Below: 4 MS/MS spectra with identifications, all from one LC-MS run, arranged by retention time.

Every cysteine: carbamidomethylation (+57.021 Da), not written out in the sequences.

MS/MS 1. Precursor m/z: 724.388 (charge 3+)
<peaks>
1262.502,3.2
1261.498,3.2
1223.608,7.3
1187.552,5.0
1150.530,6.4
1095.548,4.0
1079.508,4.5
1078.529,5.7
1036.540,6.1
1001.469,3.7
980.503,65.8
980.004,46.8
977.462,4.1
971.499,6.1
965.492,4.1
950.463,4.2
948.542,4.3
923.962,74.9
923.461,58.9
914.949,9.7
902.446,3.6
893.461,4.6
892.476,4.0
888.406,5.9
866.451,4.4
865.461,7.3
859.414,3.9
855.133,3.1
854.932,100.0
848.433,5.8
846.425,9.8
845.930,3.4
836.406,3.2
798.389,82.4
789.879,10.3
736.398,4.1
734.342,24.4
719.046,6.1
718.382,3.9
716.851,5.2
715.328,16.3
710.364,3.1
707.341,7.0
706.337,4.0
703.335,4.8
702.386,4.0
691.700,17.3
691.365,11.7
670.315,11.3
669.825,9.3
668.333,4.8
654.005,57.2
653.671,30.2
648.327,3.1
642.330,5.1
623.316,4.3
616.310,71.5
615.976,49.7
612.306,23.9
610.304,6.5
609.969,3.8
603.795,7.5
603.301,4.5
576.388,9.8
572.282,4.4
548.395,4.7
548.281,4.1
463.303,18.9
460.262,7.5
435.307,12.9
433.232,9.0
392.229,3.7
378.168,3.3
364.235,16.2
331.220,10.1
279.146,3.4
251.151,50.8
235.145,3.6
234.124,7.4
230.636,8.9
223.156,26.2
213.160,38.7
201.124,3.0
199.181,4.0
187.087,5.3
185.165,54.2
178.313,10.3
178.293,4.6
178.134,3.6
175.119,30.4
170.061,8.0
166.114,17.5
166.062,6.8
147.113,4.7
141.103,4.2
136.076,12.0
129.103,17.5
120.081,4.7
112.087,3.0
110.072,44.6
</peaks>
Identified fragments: imm(H) (110.072) | imm(R-17) (112.087) | imm(Y) (136.076) | y2(2+) (166.114) | y1 (175.119) | a2 (185.165) | b2 (213.160) | int LH-28 (223.156) | y3(2+) (230.636) | int LH (251.151) | y2 (331.220) | int ILH (364.235) | y6(2+) (433.232) | a4 (435.307) | y3 (460.262) | b4 (463.303) | y8(2+) (548.281) | a5 (548.395) | y4-17 (572.282) | b5 (576.388) | y9-18(2+) (603.301) | y9-17(2+) (603.795) | y9(2+) (612.306) | y14(3+) (615.976) | y14(3+) M+1 (616.310) | y15(3+) (653.671) | y15(3+) M+1 (654.005) | y10(2+) (669.825) | y16(3+) (691.365) | y16(3+) M+1 (691.700) | y5 (702.386) | p-18(3+) (718.382) | y11(2+) (734.342) | y12-17(2+) (789.879) | y12(2+) (798.389) | y13-18(2+) (845.930) | y13-17(2+) (846.425) | y6-17 (848.433) | y13(2+) (854.932) | y6 (865.461) | y14-17(2+) (914.949) | y14(2+) (923.461) | y14(2+) M+1 (923.962) | y15-17(2+) (971.499) | y7-17 (977.462) | y15(2+) (980.004) | y15(2+) M+1 (980.503) | y16(2+) (1036.540) | y8-17 (1078.529) | y8 (1095.548) | y9 (1223.608)
Interpretation: VILHLKEDQTEYLEERR
Probability correct: 0.99
Calculated monoisotopic mass: 2170.1382 Da
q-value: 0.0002
Neutral mass: 2170.142 Da
Residues whose order the peaks leave open: T10-E11, L13-E14

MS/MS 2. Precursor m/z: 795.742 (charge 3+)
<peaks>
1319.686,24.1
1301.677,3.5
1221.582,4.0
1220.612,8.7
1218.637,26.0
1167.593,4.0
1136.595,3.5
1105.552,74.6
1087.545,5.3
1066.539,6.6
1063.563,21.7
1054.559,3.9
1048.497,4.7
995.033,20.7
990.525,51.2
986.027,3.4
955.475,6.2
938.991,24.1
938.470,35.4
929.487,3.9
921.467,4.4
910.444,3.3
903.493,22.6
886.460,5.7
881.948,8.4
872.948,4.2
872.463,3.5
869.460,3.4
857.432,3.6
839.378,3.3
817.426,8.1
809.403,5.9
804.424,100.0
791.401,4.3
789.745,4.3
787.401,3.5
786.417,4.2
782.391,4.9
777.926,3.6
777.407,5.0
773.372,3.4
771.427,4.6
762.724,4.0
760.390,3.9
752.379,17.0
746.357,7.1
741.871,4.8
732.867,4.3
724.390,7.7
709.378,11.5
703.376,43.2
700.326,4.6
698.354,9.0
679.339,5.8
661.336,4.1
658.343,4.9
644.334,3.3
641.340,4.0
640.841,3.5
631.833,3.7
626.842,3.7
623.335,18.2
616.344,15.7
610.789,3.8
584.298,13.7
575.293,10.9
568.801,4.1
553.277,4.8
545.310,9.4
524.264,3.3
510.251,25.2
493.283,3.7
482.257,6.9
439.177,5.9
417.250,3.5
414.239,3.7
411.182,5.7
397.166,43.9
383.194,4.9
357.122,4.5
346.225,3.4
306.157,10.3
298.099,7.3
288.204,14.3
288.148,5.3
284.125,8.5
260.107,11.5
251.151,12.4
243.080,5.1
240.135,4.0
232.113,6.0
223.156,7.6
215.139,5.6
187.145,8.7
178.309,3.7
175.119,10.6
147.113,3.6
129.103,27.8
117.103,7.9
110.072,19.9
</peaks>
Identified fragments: imm(H) (110.072) | y1 (175.119) | int TI-28 (187.145) | int TI (215.139) | int HL-28 (223.156) | a2 (232.113) | int HL (251.151) | b2 (260.107) | y2 (288.204) | int CH (298.099) | b3 (397.166) | int CHL (411.182) | y3 (417.250) | a4 (482.257) | b4 (510.251) | int CHLL (524.264) | y4 (545.310) | y10(2+) (553.277) | b10-18(2+) (575.293) | b10(2+) (584.298) | y5 (616.344) | b5 (623.335) | b11-18(2+) (631.833) | b11(2+) (640.841) | b11(2+) M+1 (641.340) | b12(2+) (698.354) | y6 (703.376) | y19(3+) (709.378) | y13(2+) (724.390) | b13-18(2+) (732.867) | b13(2+) (741.871) | b6 (752.379) | y20(3+) (762.724) | y7-18 (786.417) | y7-17 (787.401) | p-18(3+) (789.745) | b14(2+) (791.401) | y7 (804.424) | b7 (809.403) | y15(2+) (817.426) | y16-18(2+) (872.948) | y16(2+) (881.948) | y8-17 (886.460) | y8 (903.493) | y17-18(2+) (929.487) | y18-18(2+) (986.027) | y9 (990.525) | y18(2+) (995.033) | y19-18(2+) (1054.559) | y19(2+) (1063.563) | b9 (1066.539) | y10-18 (1087.545) | y10 (1105.552) | b10 (1167.593) | y11 (1218.637) | y12-18 (1301.677) | y12 (1319.686)
Interpretation: VCHLLEGEKTIDSVTSAQELR
Probability correct: 0.99
Calculated monoisotopic mass: 2384.2006 Da
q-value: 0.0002
Neutral mass: 2384.204 Da
Residues whose order the peaks leave open: none

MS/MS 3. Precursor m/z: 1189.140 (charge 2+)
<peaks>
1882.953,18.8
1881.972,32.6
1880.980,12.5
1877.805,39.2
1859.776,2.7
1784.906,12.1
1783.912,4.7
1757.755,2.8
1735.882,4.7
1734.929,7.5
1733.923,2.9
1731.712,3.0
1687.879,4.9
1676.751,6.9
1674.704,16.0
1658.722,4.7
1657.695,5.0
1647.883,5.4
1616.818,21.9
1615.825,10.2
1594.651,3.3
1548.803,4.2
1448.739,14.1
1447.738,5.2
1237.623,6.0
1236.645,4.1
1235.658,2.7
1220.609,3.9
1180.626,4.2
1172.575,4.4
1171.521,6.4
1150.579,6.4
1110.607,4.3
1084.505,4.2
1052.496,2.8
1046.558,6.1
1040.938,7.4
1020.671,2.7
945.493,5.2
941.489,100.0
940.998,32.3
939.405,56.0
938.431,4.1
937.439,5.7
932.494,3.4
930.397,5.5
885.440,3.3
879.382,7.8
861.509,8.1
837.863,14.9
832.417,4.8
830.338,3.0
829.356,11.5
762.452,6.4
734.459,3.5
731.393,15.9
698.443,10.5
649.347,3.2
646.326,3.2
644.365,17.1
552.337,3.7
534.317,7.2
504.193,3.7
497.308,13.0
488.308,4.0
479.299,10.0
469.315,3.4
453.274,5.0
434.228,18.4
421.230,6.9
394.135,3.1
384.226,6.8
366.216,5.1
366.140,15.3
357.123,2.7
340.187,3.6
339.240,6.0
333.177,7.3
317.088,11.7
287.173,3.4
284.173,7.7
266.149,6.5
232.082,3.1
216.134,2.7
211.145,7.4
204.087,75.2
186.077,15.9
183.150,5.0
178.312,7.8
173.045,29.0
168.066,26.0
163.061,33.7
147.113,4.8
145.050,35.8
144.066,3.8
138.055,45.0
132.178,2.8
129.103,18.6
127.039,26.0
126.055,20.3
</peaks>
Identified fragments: y1-18 (129.103) | y1 (147.113) | b3 (287.173) | y3 (333.177) | b4-18 (366.216) | b4 (384.226) | y4 (434.228) | a5 (469.315) | b5-18 (479.299) | b5 (497.308) | y6 (644.365) | y7 (731.393) | a8 (734.459) | b8 (762.452) | y18(2+) (940.998) | p-17(2+) (1180.626) | y11 (1235.658) | y13 (1447.738) | y15 (1615.825) | b17 (1733.923) | y17 (1783.912) | y18 (1880.980)
Interpretation: ASKPLPPAPAPDEYLVSPITGEK
Probability correct: 0.99
Calculated monoisotopic mass: 2376.2577 Da
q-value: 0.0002
Neutral mass: 2376.265 Da
Residues whose order the peaks leave open: A1-K3, P7-A8, P9-A10, P11-D12, E13-V16, P18-I19, G21-E22

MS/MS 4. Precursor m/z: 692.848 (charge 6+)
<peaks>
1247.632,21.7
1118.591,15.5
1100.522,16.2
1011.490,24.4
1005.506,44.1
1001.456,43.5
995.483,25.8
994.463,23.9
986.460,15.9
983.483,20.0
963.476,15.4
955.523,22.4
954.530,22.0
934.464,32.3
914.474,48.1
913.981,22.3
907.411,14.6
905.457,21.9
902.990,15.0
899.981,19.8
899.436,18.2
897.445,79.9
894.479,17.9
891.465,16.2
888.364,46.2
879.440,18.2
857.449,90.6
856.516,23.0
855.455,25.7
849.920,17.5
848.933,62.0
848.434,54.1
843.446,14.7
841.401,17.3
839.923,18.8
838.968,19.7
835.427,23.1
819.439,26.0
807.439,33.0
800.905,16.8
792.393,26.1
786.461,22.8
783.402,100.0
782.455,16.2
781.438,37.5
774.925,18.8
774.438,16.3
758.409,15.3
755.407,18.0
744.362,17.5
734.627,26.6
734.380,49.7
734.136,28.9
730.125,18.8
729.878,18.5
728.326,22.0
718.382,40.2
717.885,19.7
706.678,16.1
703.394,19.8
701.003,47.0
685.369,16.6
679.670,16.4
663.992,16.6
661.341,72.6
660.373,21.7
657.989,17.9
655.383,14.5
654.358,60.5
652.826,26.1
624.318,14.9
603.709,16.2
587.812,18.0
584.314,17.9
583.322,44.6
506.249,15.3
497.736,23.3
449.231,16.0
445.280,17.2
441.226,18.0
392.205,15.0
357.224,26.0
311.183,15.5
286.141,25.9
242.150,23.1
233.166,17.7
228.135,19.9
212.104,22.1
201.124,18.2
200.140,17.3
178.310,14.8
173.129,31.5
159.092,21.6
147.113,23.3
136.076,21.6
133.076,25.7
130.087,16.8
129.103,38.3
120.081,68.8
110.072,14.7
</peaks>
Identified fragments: y1-18 (129.103) | y1-17 (130.087) | imm(Y) (136.076) | y1 (147.113) | a2 (173.129) | b2 (201.124) | int PGR (311.183) | b3 (357.224) | b7(2+) (392.205) | b12(3+) (441.226) | b8(2+) (449.231) | b9-17(2+) (497.736) | b9(2+) (506.249) | b5 (583.322) | b12-17(2+) (652.826) | b6 (654.358) | b12(2+) (661.341) | a7 (755.407) | b7 (783.402) | y16-18(2+) (839.923) | b16-18(2+) (848.434) | y16(2+) (848.933) | b16(2+) (857.449) | b8-18 (879.440) | b8 (897.445) | b17(2+) (913.981) | b9-17 (994.463) | b9 (1011.490)
Interpretation: SLRPEAENNPGRPPPTLQEMIQMAAEIADGMAYLNAKK
Probability correct: 0.90
Calculated monoisotopic mass: 4151.0602 Da
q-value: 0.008
Neutral mass: 4151.044 Da
Residues whose order the peaks leave open: S1-L2, P4-E5, P10-R12, P13-T16, Q18-Q22, M23-K37

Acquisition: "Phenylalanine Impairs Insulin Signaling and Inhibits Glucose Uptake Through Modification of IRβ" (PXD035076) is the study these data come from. Sample source (organism): Homo sapiens. The study asks whether phenylalanine impairs insulin signalling by modifying the insulin receptor. FLAG-tagged insulin receptor was expressed in HepG2 cells grown without or with methyl-phenylalanine, immunoprecipitated and analysed by LC-MS/MS to detect phenylalanylation of lysine 1057/1079 of the receptor beta chain. Conditions of this sample: strain: HepG2; material: cells; genotype: ectopic expression of FLAG-tagged insulin receptor; extract: anti-FLAG immunoprecipitation of insulin receptor, on-bead trypsin digest. Protease: trypsin. Spectra were acquired by HCD fragmentation; the instrument was Orbitrap Fusion Lumos.